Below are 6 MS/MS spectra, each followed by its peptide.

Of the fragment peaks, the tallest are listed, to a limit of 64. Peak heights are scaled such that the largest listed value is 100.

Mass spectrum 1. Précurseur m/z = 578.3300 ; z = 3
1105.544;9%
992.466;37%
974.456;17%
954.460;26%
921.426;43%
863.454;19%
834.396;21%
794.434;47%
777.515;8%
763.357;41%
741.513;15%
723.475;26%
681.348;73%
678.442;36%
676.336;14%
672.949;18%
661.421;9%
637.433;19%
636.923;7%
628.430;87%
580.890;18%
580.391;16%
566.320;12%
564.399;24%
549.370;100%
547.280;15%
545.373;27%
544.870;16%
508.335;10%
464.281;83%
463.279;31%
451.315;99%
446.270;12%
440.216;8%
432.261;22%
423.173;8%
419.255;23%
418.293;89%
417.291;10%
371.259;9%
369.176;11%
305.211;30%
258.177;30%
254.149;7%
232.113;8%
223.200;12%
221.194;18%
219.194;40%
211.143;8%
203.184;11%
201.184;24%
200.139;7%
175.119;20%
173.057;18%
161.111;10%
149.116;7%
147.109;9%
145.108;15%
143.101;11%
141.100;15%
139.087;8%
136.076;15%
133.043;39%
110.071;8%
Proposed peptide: [iTRAQ8plex]-LPIIASASEDGTVR
ID confidence: 0.99
Annotated peaks:
1105.544;9% "y11"
992.466;37% "y10"
974.456;17% "y10-H2O"
954.460;26% "unknown"
921.426;43% "y9"
863.454;19% "unknown"
834.396;21% "y8"
794.434;47% "unknown"
777.515;8% "unknown"
763.357;41% "y7"
741.513;15% "b4"
723.475;26% "unknown"
681.348;73% "unknown"
678.442;36% "unknown"
676.336;14% "y6"
672.949;18% "unknown"
661.421;9% "unknown"
637.433;19% "unknown"
636.923;7% "unknown"
628.430;87% "b3"
580.890;18% "unknown"
580.391;16% "unknown"
566.320;12% "unknown"
564.399;24% "unknown"
549.370;100% "unknown"
547.280;15% "y5"
545.373;27% "unknown"
544.870;16% "unknown"
508.335;10% "unknown"
464.281;83% "unknown"
463.279;31% "unknown"
451.315;99% "unknown"
446.270;12% "unknown"
440.216;8% "unknown"
432.261;22% "y4"
423.173;8% "unknown"
419.255;23% "unknown"
418.293;89% "b1"
417.291;10% "unknown"
371.259;9% "unknown"
369.176;11% "unknown"
305.211;30% "whole tag"
258.177;30% "unknown"
254.149;7% "unknown"
232.113;8% "unknown"
223.200;12% "unknown"
221.194;18% "unknown"
219.194;40% "unknown"
211.143;8% "unknown"
203.184;11% "unknown"
201.184;24% "unknown"
200.139;7% "unknown"
175.119;20% "y1"
173.057;18% "unknown"
161.111;10% "unknown"
149.116;7% "unknown"
147.109;9% "unknown"
145.108;15% "unknown"
143.101;11% "unknown"
141.100;15% "unknown"
139.087;8% "unknown"
136.076;15% "unknown"
133.043;39% "unknown"
110.071;8% "unknown"

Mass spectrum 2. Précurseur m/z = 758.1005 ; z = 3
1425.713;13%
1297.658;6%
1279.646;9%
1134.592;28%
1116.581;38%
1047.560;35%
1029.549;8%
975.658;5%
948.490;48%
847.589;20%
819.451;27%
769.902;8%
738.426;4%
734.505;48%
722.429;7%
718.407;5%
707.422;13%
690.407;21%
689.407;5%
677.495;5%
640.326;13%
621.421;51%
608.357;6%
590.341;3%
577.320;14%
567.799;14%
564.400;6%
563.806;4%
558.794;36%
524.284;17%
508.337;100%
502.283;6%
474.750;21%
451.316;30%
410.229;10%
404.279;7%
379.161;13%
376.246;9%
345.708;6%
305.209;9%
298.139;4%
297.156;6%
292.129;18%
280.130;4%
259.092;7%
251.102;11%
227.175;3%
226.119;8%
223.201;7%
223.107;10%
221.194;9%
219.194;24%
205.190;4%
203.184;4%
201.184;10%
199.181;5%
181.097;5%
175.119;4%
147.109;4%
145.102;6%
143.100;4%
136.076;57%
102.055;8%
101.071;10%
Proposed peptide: [iTRAQ8plex]-ASNIEEVSYQILLGK[iTRAQ8plex]
ID confidence: 0.99
Annotated peaks:
1425.713;13% "b10"
1297.658;6% "b9"
1279.646;9% "b9-H2O"
1134.592;28% "b8"
1116.581;38% "b8-H2O"
1047.560;35% "b7"
1029.549;8% "b7-H2O"
975.658;5% "unknown"
948.490;48% "b6"
847.589;20% "y5"
819.451;27% "b5"
769.902;8% "unknown"
738.426;4% "unknown"
734.505;48% "y4"
722.429;7% "unknown"
718.407;5% "unknown"
707.422;13% "unknown"
690.407;21% "b4"
689.407;5% "unknown"
677.495;5% "unknown"
640.326;13% "unknown"
621.421;51% "y3"
608.357;6% "unknown"
590.341;3% "unknown"
577.320;14% "b3"
567.799;14% "unknown"
564.400;6% "unknown"
563.806;4% "unknown"
558.794;36% "unknown"
524.284;17% "unknown"
508.337;100% "y2"
502.283;6% "unknown"
474.750;21% "unknown"
451.316;30% "y1"
410.229;10% "unknown"
404.279;7% "unknown"
379.161;13% "int. SYQ"
376.246;9% "b1"
345.708;6% "unknown"
305.209;9% "whole tag"
298.139;4% "unknown"
297.156;6% "unknown"
292.129;18% "int. YQ"
280.130;4% "unknown"
259.092;7% "int. EE"
251.102;11% "int. SY"
227.175;3% "int. IL"
226.119;8% "unknown"
223.201;7% "unknown"
223.107;10% "int. SY-CO"
221.194;9% "unknown"
219.194;24% "unknown"
205.190;4% "unknown"
203.184;4% "unknown"
201.184;10% "unknown"
199.181;5% "int. IL-CO"
181.097;5% "unknown"
175.119;4% "unknown"
147.109;4% "unknown"
145.102;6% "unknown"
143.100;4% "unknown"
136.076;57% "Y immonium"
102.055;8% "E immonium"
101.071;10% "Q immonium"

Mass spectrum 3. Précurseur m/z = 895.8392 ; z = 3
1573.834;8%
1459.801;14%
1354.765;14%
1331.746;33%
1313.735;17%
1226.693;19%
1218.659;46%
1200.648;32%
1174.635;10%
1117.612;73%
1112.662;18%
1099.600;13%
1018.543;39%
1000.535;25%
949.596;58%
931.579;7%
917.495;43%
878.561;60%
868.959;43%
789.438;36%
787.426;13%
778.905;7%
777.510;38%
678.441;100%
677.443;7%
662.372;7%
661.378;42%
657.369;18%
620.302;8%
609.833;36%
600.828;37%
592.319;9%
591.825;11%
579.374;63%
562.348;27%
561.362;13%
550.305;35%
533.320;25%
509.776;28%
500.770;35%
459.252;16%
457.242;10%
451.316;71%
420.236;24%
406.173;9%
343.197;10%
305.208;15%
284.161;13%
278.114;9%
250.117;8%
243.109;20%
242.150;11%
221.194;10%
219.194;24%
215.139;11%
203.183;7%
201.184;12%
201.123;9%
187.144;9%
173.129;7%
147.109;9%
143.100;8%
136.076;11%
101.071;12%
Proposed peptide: [iTRAQ8plex]-DLQQQTVTLQNYATVVQK[iTRAQ8plex]
ID confidence: 0.99
Annotated peaks:
1573.834;8% "b11"
1459.801;14% "b10"
1354.765;14% "y9"
1331.746;33% "b9"
1313.735;17% "b9-H2O"
1226.693;19% "y8"
1218.659;46% "b8"
1200.648;32% "b8-H2O"
1174.635;10% "unknown"
1117.612;73% "b7"
1112.662;18% "y7"
1099.600;13% "b7-H2O"
1018.543;39% "b6"
1000.535;25% "b6-H2O"
949.596;58% "y6"
931.579;7% "y6-H2O"
917.495;43% "b5"
878.561;60% "y5"
868.959;43% "unknown"
789.438;36% "b4"
787.426;13% "unknown"
778.905;7% "unknown"
777.510;38% "y4"
678.441;100% "y3"
677.443;7% "unknown"
662.372;7% "unknown"
661.378;42% "b3"
657.369;18% "unknown"
620.302;8% "unknown"
609.833;36% "unknown"
600.828;37% "unknown"
592.319;9% "unknown"
591.825;11% "unknown"
579.374;63% "y2"
562.348;27% "y2-NH3"
561.362;13% "y2-H2O"
550.305;35% "unknown"
533.320;25% "b2"
509.776;28% "unknown"
500.770;35% "unknown"
459.252;16% "unknown"
457.242;10% "int. QQTV"
451.316;71% "y1"
420.236;24% "b1"
406.173;9% "int. QNY"
343.197;10% "int. TLQ"
305.208;15% "unknown"
284.161;13% "unknown"
278.114;9% "int. NY"
250.117;8% "int. NY-CO"
243.109;20% "int. QN"
242.150;11% "int. LQ"
221.194;10% "unknown"
219.194;24% "unknown"
215.139;11% "int. TL"
203.183;7% "unknown"
201.184;12% "unknown"
201.123;9% "int. TV"
187.144;9% "int. TL-CO"
173.129;7% "int. TV-CO"
147.109;9% "unknown"
143.100;8% "unknown"
136.076;11% "Y immonium"
101.071;12% "Q immonium"

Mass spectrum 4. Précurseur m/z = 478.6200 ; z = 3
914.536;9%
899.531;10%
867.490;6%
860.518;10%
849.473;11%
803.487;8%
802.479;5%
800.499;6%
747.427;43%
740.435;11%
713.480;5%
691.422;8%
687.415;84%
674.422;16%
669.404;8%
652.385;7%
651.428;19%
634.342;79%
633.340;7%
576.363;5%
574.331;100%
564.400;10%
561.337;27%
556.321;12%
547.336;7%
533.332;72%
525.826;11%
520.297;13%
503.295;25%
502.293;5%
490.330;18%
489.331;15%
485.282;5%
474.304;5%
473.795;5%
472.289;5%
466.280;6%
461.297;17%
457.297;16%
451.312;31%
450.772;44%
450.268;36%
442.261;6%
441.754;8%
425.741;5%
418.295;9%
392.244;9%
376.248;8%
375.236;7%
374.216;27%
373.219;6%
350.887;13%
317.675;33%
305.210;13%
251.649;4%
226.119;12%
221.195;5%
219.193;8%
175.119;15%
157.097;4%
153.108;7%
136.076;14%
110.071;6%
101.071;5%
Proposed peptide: [iTRAQ8plex]-SQNLLAQTVR
ID confidence: 0.99
Annotated peaks:
914.536;9% "y8"
899.531;10% "unknown"
867.490;6% "unknown"
860.518;10% "b5"
849.473;11% "unknown"
803.487;8% "unknown"
802.479;5% "unknown"
800.499;6% "y7"
747.427;43% "b4"
740.435;11% "unknown"
713.480;5% "unknown"
691.422;8% "unknown"
687.415;84% "y6"
674.422;16% "unknown"
669.404;8% "y6-H2O"
652.385;7% "unknown"
651.428;19% "unknown"
634.342;79% "b3"
633.340;7% "unknown"
576.363;5% "unknown"
574.331;100% "y5"
564.400;10% "unknown"
561.337;27% "unknown"
556.321;12% "y5-H2O"
547.336;7% "unknown"
533.332;72% "unknown"
525.826;11% "unknown"
520.297;13% "b2"
503.295;25% "y4"
502.293;5% "b2-H2O"
490.330;18% "unknown"
489.331;15% "unknown"
485.282;5% "y4-H2O"
474.304;5% "unknown"
473.795;5% "unknown"
472.289;5% "unknown"
466.280;6% "unknown"
461.297;17% "unknown"
457.297;16% "unknown"
451.312;31% "unknown"
450.772;44% "unknown"
450.268;36% "unknown"
442.261;6% "unknown"
441.754;8% "unknown"
425.741;5% "unknown"
418.295;9% "unknown"
392.244;9% "b1"
376.248;8% "unknown"
375.236;7% "y3"
374.216;27% "unknown"
373.219;6% "unknown"
350.887;13% "unknown"
317.675;33% "unknown"
305.210;13% "whole tag"
251.649;4% "unknown"
226.119;12% "unknown"
221.195;5% "unknown"
219.193;8% "unknown"
175.119;15% "y1"
157.097;4% "unknown"
153.108;7% "unknown"
136.076;14% "unknown"
110.071;6% "unknown"
101.071;5% "Q immonium"

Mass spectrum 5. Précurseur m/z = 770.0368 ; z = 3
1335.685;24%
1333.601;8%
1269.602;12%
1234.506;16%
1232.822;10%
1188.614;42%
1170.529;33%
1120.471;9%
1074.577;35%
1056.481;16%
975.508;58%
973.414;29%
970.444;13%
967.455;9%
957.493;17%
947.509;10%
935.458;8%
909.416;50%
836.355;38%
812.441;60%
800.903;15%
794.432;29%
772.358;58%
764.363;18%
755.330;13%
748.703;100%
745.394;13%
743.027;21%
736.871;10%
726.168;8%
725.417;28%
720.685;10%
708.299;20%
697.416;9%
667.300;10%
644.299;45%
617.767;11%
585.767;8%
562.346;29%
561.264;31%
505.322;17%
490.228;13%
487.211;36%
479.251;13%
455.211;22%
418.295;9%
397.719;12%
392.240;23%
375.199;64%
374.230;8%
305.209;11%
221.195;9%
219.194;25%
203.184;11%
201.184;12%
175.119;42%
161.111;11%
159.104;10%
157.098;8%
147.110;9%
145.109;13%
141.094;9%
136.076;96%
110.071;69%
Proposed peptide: [iTRAQ8plex]-SLGYSYVNFHQM[Oxidation]ADAER
ID confidence: 0.99
Annotated peaks:
1335.685;24% "b9"
1333.601;8% "y11"
1269.602;12% "y11-CH4SO"
1234.506;16% "y10"
1232.822;10% "unknown"
1188.614;42% "b8"
1170.529;33% "y10-CH4SO"
1120.471;9% "y9"
1074.577;35% "b7"
1056.481;16% "y9-CH4SO"
975.508;58% "b6"
973.414;29% "y8"
970.444;13% "unknown"
967.455;9% "b14^2"
957.493;17% "b6-H2O"
947.509;10% "a6"
935.458;8% "unknown"
909.416;50% "y8-CH4SO"
836.355;38% "y7"
812.441;60% "b5"
800.903;15% "b11^2"
794.432;29% "b5-H2O"
772.358;58% "y7-CH4SO"
764.363;18% "precursor-NH3^3"
755.330;13% "unknown"
748.703;100% "precursor-CH4SO^3"
745.394;13% "unknown"
743.027;21% "unknown"
736.871;10% "b10^2"
726.168;8% "unknown"
725.417;28% "b4"
720.685;10% "unknown"
708.299;20% "y6"
697.416;9% "a4"
667.300;10% "y11^2"
644.299;45% "y6-CH4SO"
617.767;11% "y10^2"
585.767;8% "y10-CH4SO^2"
562.346;29% "b3"
561.264;31% "y5"
505.322;17% "b2"
490.228;13% "y4"
487.211;36% "y8^2"
479.251;13% "unknown"
455.211;22% "y8-CH4SO^2"
418.295;9% "unknown"
397.719;12% "unknown"
392.240;23% "b1"
375.199;64% "y3"
374.230;8% "unknown"
305.209;11% "unknown"
221.195;9% "unknown"
219.194;25% "unknown"
203.184;11% "unknown"
201.184;12% "unknown"
175.119;42% "y1"
161.111;11% "unknown"
159.104;10% "unknown"
157.098;8% "unknown"
147.110;9% "unknown"
145.109;13% "unknown"
141.094;9% "unknown"
136.076;96% "Y immonium"
110.071;69% "H immonium"

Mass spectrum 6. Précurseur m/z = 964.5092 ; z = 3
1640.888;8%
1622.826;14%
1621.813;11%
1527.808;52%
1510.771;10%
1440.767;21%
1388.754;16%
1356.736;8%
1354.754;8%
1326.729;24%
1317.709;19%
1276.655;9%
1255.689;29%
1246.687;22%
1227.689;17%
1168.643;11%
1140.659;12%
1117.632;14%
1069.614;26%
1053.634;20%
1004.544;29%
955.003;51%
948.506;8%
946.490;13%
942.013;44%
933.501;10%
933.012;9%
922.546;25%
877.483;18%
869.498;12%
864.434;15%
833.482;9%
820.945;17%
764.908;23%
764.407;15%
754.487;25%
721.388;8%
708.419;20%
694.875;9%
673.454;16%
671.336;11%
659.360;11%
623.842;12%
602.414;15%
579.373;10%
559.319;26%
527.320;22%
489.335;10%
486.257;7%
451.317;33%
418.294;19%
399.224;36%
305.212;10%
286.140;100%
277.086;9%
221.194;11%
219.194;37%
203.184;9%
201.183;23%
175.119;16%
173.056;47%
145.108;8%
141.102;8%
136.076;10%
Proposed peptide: [iTRAQ8plex]-LALAC[Carbamidomethyl]GNIEAAM[Oxidation]ESAFTLEQK[iTRAQ8plex]
ID confidence: 0.99
Annotated peaks:
1640.888;8% "unknown"
1622.826;14% "unknown"
1621.813;11% "unknown"
1527.808;52% "unknown"
1510.771;10% "unknown"
1440.767;21% "unknown"
1388.754;16% "b11"
1356.736;8% "y9"
1354.754;8% "unknown"
1326.729;24% "unknown"
1317.709;19% "b10"
1276.655;9% "unknown"
1255.689;29% "unknown"
1246.687;22% "b9"
1227.689;17% "y8"
1168.643;11% "unknown"
1140.659;12% "y7"
1117.632;14% "b8"
1069.614;26% "y6"
1053.634;20% "unknown"
1004.544;29% "b7"
955.003;51% "unknown"
948.506;8% "unknown"
946.490;13% "unknown"
942.013;44% "unknown"
933.501;10% "unknown"
933.012;9% "unknown"
922.546;25% "y5"
877.483;18% "unknown"
869.498;12% "unknown"
864.434;15% "unknown"
833.482;9% "b5"
820.945;17% "unknown"
764.908;23% "unknown"
764.407;15% "unknown"
754.487;25% "unknown"
721.388;8% "unknown"
708.419;20% "y3"
694.875;9% "unknown"
673.454;16% "b4"
671.336;11% "unknown"
659.360;11% "unknown"
623.842;12% "unknown"
602.414;15% "b3"
579.373;10% "y2"
559.319;26% "unknown"
527.320;22% "unknown"
489.335;10% "b2"
486.257;7% "unknown"
451.317;33% "y1"
418.294;19% "b1"
399.224;36% "unknown"
305.212;10% "whole tag"
286.140;100% "unknown"
277.086;9% "unknown"
221.194;11% "unknown"
219.194;37% "unknown"
203.184;9% "unknown"
201.183;23% "unknown"
175.119;16% "unknown"
173.056;47% "unknown"
145.108;8% "unknown"
141.102;8% "unknown"
136.076;10% "unknown"

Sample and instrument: The sample was obtained from Phaeodactylum tricornutum. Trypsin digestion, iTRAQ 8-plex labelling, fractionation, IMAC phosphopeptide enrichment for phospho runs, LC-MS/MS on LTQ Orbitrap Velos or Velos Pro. Enzymatic digestion was performed using trypsin. The spectra were recorded on LTQ Orbitrap Velos.